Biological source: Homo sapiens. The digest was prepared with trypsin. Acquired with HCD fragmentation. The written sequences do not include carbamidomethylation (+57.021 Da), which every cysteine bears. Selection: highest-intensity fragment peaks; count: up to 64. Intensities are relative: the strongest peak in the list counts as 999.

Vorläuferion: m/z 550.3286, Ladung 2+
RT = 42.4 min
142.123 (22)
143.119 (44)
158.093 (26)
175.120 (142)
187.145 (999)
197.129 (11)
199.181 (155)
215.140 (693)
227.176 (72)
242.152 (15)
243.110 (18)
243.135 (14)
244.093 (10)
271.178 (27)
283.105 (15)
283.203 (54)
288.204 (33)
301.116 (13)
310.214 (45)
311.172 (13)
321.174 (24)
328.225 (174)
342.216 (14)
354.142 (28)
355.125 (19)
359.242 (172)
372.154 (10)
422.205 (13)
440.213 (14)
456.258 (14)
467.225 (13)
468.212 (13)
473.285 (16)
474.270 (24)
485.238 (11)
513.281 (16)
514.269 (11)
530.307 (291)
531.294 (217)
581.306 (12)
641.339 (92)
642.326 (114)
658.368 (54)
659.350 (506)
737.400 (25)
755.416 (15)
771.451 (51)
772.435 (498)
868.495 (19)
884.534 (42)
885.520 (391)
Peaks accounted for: 175.120: y1, 288.204: y2, 359.242: y3, 474.270: y4, 531.294: y5, 659.350: y6, 772.435: y7, 885.520: y8, 215.140: b2, 328.225: b3, 158.093: y1-NH3, 271.178: y2-NH3, 342.216: y3-NH3, 456.258: y4-H2O, 514.269: y5-NH3, 642.326: y6-NH3, 868.495: y8-NH3, 197.129: b2-H2O, 310.214: b3-H2O, 187.145: a2, 199.181: internal LL-CO, 227.176: internal LL, 242.152: internal LQ, 244.093: internal GN(deam)A, 301.116: internal QGN(deam), 372.154: internal QGN(deam)A
ID: TLLLQGN(deam)ALR (80%); else TLLLQ(deam)GNALR (20%)
Too few site-determining ions to place the modification firmly.
Taxon: Homo sapiens
Observed mass: 1098.643 Da